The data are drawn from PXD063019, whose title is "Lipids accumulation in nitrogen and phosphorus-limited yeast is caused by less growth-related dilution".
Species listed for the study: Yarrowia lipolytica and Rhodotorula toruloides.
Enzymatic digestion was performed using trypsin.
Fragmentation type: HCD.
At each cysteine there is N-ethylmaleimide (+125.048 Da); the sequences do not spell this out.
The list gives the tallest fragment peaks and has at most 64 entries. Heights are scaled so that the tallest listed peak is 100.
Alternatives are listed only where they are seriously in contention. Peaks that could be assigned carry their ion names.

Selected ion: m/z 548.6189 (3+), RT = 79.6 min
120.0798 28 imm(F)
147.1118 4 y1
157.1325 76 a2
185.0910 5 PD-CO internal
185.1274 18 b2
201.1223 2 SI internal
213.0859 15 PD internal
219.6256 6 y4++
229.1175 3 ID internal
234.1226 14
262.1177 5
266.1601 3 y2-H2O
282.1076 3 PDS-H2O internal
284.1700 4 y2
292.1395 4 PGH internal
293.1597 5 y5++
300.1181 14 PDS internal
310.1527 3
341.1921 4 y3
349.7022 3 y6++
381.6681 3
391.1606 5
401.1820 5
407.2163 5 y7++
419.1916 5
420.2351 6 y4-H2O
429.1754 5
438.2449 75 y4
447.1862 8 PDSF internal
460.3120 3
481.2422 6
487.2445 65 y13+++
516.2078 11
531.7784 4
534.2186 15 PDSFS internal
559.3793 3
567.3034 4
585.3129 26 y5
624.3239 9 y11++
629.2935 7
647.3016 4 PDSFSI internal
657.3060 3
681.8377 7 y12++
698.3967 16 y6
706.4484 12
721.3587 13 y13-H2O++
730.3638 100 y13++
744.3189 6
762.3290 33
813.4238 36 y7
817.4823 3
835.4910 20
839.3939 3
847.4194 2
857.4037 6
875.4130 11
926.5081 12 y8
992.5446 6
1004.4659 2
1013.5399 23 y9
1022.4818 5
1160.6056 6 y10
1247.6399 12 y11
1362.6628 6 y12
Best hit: AIPDSFSIDLFPGHK
Estimated confidence: 0.99
Elemental formula: C77H114N18O22 | Calculated mass: 1642.8355 Da | Precursor error: -0.4 ppm | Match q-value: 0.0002 | Precursor neutral mass: 1642.835 Da | Order not shown by the fragments: A1-I2
Likely interfering peptide: NFEFVSLIK (2+), giving b2 262.1177, b3 391.1606, y4 460.3120, y5 559.3793, y6 706.4484, y7 835.4910